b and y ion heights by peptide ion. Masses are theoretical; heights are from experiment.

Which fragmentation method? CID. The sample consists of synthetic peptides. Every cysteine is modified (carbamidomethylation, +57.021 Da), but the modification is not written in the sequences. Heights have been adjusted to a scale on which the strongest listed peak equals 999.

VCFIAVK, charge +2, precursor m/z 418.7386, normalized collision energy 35
ion 577.371: 999 <y5>
ion 260.106: 303 <b2>
ion 737.401: 238 <y6>
ion 369.204: 105 <y6++>
ion 407.175: 59 <b3>
ion 430.302: 56 <y4>
ion 690.364: 56 <b6>
ion 317.218: 53 <y3>
ion 147.113: 40 <y1>
ion 591.296: 38 <b5>
ion 289.189: 25 <y5++>
ion 246.181: 21 <y2>
ion 520.259: 17 <b4>

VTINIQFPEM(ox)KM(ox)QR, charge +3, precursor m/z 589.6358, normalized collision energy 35
ion 783.892: 999 <y12++>
ion 727.350: 467 <y11++>
ion 613.786: 241 <y9++>
ion 834.416: 236 <y13++>
ion 670.328: 166 <y10++>
ion 549.757: 155 <y8++>
ion 476.223: 127 <y7++>
ion 796.894: 100 <b13++>
ion 578.308: 76 <y4>
ion 541.334: 74 <b5>
ion 201.123: 62 <b2>
ion 428.250: 32 <b4>
ion 669.393: 29 <b6>
ion 363.175: 27 <y5++>
ion 816.461: 23 <b7>
ion 175.119: 22 <y1>
ion 951.439: 14 <y7>
ion 732.865: 11 <b12++>
ion 725.343: 11 <y5>
ion 659.347: 8 <b11++>
ion 427.697: 7 <y6++>
ion 303.178: 5 <y2>
ion 450.213: 4 <y3>
ion 314.207: 3 <b3>
ion 854.386: 3 <y6>
ion 1042.557: 2 <b9>
ion 913.514: 1 <b8>
ion 1189.592: 1 <b10>
ion 1098.507: 1 <y8>

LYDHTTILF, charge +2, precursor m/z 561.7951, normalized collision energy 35
ion 957.504: 999 <b8>
ion 844.420: 750 <b7>
ion 479.256: 614 <b8++>
ion 279.170: 329 <y2>
ion 166.086: 174 <y1>
ion 422.714: 76 <b7++>
ion 731.336: 65 <b6>
ion 731.409: 65 <y6>
ion 846.436: 54 <y7>
ion 529.241: 29 <b4>
ion 392.182: 27 <b3>
ion 392.254: 27 <y3>
ion 277.155: 22 <b2>
ion 630.288: 16 <b5>
ion 505.253: 7 <y8++>
ion 594.350: 6 <y5>
ion 493.302: 6 <y4>
ion 1009.499: 5 <y8>
ion 265.124: 1 <b4++>
ion 366.172: 1 <b6++>
ion 366.208: 1 <y6++>
ion 423.721: 1 <y7++>

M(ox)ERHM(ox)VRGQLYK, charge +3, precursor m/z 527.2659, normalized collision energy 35
ion 717.281: 999 <b5>
ion 717.342: 999 <b11++>
ion 515.240: 622 <b8++>
ion 635.811: 527 <b10++>
ion 579.269: 99 <b9++>
ion 652.356: 77 <y10++>
ion 310.176: 70 <y2>
ion 570.245: 26 <b4>
ion 423.260: 20 <y3>
ion 574.306: 19 <y9++>
ion 486.729: 18 <b7++>
ion 277.085: 18 <b2>
ion 716.878: 16 <y11++>
ion 432.259: 14 <y7++>
ion 359.144: 13 <b5++>
ion 608.340: 12 <y5>
ion 276.163: 12 <y4++>
ion 433.186: 8 <b3>
ion 863.510: 4 <y7>
ion 285.626: 3 <b4++>
ion 1010.545: 3 <y8>
ion 217.097: 2 <b3++>
ion 816.349: 2 <b6>

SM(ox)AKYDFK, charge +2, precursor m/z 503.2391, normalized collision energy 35
ion 712.297: 999 <b6>
ion 294.181: 755 <y2>
ion 771.404: 77 <y6>
ion 859.365: 55 <b7>
ion 572.271: 30 <y4>
ion 235.075: 24 <b2>
ion 700.366: 19 <y5>
ion 459.723: 18 <y7++>
ion 306.112: 18 <b3>
ion 147.113: 17 <y1>
ion 434.207: 15 <b4>
ion 409.208: 9 <y3>
ion 597.270: 9 <b5>
ion 430.186: 7 <b7++>
ion 386.205: 3 <y6++>
ion 918.439: 1 <y7>

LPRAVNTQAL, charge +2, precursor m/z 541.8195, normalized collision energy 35
ion 476.272: 999 <b9++>
ion 440.754: 355 <b8++>
ion 880.500: 346 <b8>
ion 432.245: 248 <y4>
ion 651.394: 157 <b6>
ion 203.139: 123 <y2>
ion 485.277: 113 <y9++>
ion 752.441: 102 <b7>
ion 367.245: 70 <b3>
ion 951.537: 60 <b9>
ion 376.724: 49 <b7++>
ion 438.282: 37 <b4>
ion 331.198: 31 <y3>
ion 716.394: 29 <y7>
ion 872.495: 15 <y8>
ion 537.351: 12 <b5>
ion 326.200: 11 <b6++>
ion 969.548: 9 <y9>
ion 211.144: 9 <b2>
ion 436.751: 9 <y8++>
ion 645.357: 7 <y6>
ion 269.179: 5 <b5++>
ion 546.288: 4 <y5>

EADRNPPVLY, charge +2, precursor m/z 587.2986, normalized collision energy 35
ion 496.762: 999 <b9++>
ion 879.432: 486 <b8>
ion 295.165: 358 <y2>
ion 992.516: 143 <b9>
ion 440.220: 104 <b8++>
ion 491.286: 77 <y4>
ion 182.081: 74 <y1>
ion 472.215: 54 <b4>
ion 683.311: 49 <b6>
ion 702.382: 28 <y6>
ion 973.510: 23 <y8>
ion 390.685: 17 <b7++>
ion 858.483: 12 <y7>
ion 780.363: 9 <b7>
ion 394.234: 7 <y3>
ion 201.087: 6 <b2>
ion 316.114: 5 <b3>
ion 342.159: 5 <b6++>
ion 588.339: 2 <y5>
ion 1044.547: 1 <y9>